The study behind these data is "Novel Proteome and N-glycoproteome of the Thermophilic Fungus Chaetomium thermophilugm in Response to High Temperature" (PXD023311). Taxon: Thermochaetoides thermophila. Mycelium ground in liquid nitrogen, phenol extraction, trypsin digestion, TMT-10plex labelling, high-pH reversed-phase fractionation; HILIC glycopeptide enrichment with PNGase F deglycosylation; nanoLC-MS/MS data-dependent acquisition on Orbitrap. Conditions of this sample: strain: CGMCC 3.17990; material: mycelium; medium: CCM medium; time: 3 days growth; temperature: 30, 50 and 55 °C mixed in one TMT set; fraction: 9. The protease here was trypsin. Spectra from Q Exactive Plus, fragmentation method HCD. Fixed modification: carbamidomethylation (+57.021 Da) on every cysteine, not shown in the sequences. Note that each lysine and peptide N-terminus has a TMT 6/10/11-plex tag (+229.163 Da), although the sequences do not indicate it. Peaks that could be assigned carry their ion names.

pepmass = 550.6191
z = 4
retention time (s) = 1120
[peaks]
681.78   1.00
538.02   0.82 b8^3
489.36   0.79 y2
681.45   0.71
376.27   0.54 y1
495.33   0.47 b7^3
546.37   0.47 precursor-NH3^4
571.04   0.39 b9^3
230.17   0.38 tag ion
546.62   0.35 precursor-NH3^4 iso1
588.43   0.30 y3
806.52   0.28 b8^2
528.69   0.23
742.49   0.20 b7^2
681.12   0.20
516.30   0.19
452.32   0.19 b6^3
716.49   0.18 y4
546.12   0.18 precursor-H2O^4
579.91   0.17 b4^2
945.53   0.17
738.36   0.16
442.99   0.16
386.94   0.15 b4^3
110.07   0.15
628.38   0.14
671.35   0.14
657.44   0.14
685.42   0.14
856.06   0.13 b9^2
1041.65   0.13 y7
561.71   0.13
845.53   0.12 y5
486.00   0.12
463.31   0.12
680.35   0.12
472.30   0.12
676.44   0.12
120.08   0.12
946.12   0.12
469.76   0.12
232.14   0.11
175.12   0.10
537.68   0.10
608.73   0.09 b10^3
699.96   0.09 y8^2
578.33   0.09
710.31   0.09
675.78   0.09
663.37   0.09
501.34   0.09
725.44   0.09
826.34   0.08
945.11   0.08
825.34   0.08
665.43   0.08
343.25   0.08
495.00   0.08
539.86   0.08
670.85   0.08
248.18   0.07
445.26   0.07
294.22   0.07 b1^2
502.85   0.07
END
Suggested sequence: KTLKPVEQVLK - confident
Modifications: only the fixed ones
Formula: C91[13C]16H187N19[15N]4O24
Monoisotopic mass: 2198.4538 Da
Mass error: -2.9 ppm
Share of listed intensity explained: 51%
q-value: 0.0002
Observed mass: 2198.447 Da
Order not fixed by the main ion series: T2-L3, P5-V6